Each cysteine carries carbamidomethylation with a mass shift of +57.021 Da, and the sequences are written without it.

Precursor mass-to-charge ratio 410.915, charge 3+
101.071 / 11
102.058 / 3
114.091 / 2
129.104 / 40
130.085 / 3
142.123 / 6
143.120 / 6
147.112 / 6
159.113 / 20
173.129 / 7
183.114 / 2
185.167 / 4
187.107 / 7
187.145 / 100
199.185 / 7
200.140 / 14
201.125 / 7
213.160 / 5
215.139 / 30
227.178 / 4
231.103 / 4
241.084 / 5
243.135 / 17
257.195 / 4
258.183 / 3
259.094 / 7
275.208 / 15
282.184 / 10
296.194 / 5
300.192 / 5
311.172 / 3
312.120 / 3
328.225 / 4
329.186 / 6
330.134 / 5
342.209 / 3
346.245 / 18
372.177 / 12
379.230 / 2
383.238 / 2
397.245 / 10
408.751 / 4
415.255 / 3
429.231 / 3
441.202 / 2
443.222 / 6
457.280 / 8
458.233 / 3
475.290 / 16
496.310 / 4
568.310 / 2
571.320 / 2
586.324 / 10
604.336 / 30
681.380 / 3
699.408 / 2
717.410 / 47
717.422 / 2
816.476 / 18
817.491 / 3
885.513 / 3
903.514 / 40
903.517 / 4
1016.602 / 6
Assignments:
147.112 → y1
275.208 → y2
346.245 → y3
475.290 → y4
604.336 → y5
717.410 → y6
816.476 → y7
408.751 → y7++
903.514 → y8
1016.602 → y9
215.139 → b2
328.225 → b3
415.255 → b4
129.104 → y1-H2O
130.085 → y1-NH3
258.183 → y2-NH3
457.280 → y4-H2O
586.324 → y5-H2O
699.408 → y6-H2O
885.513 → y8-H2O
397.245 → b4-H2O
496.310 → b5-H2O
187.145 → a2
159.113 → SV-CO internal
173.129 → LS-CO internal
183.114 → LS-H2O internal
185.167 → VL-CO internal
187.107 → SV internal
200.140 → AK internal
201.125 → LS internal
213.160 → VL internal
241.084 → EE-H2O internal
243.135 → LE internal
259.094 → EE internal
300.192 → LSV internal
372.177 → LEE internal
429.231 → SVLE internal
Match: TLLSVLEEAKK - firm
PTMs: none | Formula: C55H99N13O18 | Monoisotopic mass: 1229.7231 Da | Explained intensity: 83% | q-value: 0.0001 | Residues whose order the peaks leave open: T1-L2

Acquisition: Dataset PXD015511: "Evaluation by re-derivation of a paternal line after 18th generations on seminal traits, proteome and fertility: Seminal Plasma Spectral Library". Sample origin: Oryctolagus cuniculus. The study asks whether 18 generations of selection for daily weight gain in a paternal rabbit line changed semen traits, the seminal plasma and sperm proteome, and fertility, by comparing two groups re-derived from vitrified embryos. These runs form a spectral library: a pool of seminal plasma from both groups, split into gel slices and run in data-dependent mode to support later SWATH quantification. The sample: strain: paternal line R; material: seminal plasma; extract: 1D SDS-PAGE gel slices, in-gel trypsin digest. Proteins were cut into peptides with trypsin. Acquisition was done on TripleTOF 5600.